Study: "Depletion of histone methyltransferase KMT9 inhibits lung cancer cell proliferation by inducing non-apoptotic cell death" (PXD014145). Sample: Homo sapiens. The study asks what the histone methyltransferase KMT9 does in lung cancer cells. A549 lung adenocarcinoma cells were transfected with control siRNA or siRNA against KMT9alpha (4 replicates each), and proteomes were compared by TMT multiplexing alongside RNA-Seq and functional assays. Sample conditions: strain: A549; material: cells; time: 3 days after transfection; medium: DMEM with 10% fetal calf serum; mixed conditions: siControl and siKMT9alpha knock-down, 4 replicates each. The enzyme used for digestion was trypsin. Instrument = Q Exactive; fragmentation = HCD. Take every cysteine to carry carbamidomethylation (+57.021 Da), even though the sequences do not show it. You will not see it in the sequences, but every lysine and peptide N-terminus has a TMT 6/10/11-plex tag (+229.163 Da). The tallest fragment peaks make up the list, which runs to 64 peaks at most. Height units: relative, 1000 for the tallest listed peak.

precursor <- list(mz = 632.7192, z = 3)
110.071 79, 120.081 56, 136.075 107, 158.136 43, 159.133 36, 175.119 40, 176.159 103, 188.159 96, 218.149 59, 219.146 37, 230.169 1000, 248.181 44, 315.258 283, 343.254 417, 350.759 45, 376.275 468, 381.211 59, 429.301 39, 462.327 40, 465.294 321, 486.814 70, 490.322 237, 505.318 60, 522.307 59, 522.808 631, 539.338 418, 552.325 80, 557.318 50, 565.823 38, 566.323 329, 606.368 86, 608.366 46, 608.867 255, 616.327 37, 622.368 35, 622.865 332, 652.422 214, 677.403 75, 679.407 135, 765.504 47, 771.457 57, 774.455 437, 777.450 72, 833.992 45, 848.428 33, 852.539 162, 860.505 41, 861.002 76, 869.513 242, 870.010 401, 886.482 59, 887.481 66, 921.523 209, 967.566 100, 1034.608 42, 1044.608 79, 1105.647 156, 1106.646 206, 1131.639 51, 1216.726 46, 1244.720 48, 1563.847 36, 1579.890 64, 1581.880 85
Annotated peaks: 376.28 is y1, 539.34 is y2, 652.42 is y3, 765.50 is y4, 852.54 is y5, 967.57 is y6, 777.45 is y9++, 343.25 is b1, 350.76 is b2++, 465.29 is b4++, 1044.61 is b5, 522.81 is b5++, 1131.64 is b6, 566.32 is b6++, 1244.72 is b7, 622.87 is b7++, 679.41 is b8++, 522.31 is y2-NH3, 557.32 is b6-H2O++, 315.26 is a1, 1216.73 is a7, 136.08 is imm. Y, 230.17 is tag ion
Suggested sequence: LKNDDSLLYK
Estimated confidence: 0.99
PTMs: only the fixed ones; Molecular formula: C78[13C]12H149N16[15N]3O24; Theoretical neutral mass: 1895.1336 Da; Precursor mass error: +1.1 ppm; Share of listed intensity explained: 58%; Backbone bonds with an ion: 8 of 9; Order not shown by the fragments: N3-D4